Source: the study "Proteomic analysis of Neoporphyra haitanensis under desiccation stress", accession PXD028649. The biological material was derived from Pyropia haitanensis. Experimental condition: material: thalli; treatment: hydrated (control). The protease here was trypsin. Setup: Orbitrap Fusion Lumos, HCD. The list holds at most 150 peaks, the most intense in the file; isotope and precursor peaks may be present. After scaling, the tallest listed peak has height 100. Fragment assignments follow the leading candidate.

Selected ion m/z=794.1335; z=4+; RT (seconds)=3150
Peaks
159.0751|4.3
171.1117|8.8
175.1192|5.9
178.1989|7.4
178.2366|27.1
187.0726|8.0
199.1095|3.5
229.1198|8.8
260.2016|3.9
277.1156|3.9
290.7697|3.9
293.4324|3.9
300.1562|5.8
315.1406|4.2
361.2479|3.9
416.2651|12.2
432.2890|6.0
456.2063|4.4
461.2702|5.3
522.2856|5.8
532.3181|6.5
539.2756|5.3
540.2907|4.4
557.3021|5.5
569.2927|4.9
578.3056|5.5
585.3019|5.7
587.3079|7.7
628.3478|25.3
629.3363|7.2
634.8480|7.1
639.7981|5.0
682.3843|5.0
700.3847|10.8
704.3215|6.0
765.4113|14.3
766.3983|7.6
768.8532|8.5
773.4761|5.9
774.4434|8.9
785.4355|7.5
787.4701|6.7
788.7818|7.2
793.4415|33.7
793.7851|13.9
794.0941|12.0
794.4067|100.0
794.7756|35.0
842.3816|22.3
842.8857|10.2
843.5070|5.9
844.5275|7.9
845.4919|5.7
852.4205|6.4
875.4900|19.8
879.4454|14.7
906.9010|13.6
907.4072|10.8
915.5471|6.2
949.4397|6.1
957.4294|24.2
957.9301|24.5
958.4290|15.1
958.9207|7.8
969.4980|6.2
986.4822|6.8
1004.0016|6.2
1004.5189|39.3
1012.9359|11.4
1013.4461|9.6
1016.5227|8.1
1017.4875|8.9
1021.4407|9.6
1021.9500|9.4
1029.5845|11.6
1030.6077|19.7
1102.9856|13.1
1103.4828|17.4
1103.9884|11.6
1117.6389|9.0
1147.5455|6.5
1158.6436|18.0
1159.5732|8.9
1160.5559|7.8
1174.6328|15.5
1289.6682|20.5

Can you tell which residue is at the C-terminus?
Arginine [R].

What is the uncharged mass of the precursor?
With 1.00728 as the proton mass, (m/z − 1.00728) × 4 = 3172.505 Da.

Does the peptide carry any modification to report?
Nope.

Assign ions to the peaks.
175.1192 = y1 +R, 416.2651 = y3 +QL, 628.3478 = y5 +PD, 765.4113 = y6 +H, 879.4454 = y7 +N, 1016.5227 = y8 +H, 1147.5455 = y9 +M, 639.7981 = y10 2+ +M, 704.3215 = y11 2+ +E, 768.8532 = y12 2+ +E, 842.3816 = y13 2+ +F, 906.9010 = y14 2+ +E, 957.4294 = y15 2+ +T, 1021.4407 = y16 2+ +Q, 1102.9856 = y17 2+ +Y, 171.1117 = b2 +LG, 1012.9359 = y16-NH3 2+, 587.3079 = int PTSSTL, 842.8857 = y13 2+ M+1, 907.4072 = y14 2+ M+1, 957.9301 = y15 2+ M+1, 958.4290 = y15 2+ M+2, 1013.4461 = y16-NH3 2+ M+1, 1021.9500 = y16 2+ M+1, 1103.4828 = y17 2+ M+1, 1103.9884 = y17 2+ M+2

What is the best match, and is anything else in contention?
LGVPTSSTLLYQTEFEEMMHNHPDQLR
Posterior probability: 0.99